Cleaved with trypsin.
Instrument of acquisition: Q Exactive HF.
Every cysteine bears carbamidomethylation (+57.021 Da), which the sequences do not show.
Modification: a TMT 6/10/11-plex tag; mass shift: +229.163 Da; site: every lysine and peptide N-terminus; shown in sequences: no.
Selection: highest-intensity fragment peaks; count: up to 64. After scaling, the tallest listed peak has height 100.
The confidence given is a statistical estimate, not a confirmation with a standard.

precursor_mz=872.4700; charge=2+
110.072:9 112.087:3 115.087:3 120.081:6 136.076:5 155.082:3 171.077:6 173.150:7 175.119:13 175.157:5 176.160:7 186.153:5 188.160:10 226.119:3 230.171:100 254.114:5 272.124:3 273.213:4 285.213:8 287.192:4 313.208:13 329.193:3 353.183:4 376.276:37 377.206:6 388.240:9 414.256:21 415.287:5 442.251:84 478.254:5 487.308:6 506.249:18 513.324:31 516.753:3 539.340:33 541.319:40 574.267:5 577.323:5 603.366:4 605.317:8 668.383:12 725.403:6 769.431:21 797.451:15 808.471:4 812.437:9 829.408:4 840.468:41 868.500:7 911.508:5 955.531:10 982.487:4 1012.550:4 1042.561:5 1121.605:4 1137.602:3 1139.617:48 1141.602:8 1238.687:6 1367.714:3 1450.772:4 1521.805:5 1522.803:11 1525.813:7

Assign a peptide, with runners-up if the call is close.
M(+15.99)EVPSSVTEYK (confidence 99%)

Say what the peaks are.
136.076 -> Y immonium; 230.171 -> tag ion; 254.114 -> PSS-H2O internal; 272.124 -> PSS internal; 376.276 -> y1; 377.206 -> b1; 442.251 -> b2-CH4SO; 478.254 -> a2; 506.249 -> b2; 539.340 -> y2; 541.319 -> b3-CH4SO; 577.323 -> a3; 605.317 -> b3; 668.383 -> y3; 725.403 -> b5-CH4SO; 769.431 -> y4; 812.437 -> b6-CH4SO; 840.468 -> precursor-CH4SO++; 868.500 -> y5; 911.508 -> b7-CH4SO; 955.531 -> y6; 1012.550 -> b8-CH4SO; 1042.561 -> y7; 1121.605 -> y8-H2O; 1139.617 -> y8; 1141.602 -> b9-CH4SO; 1238.687 -> y9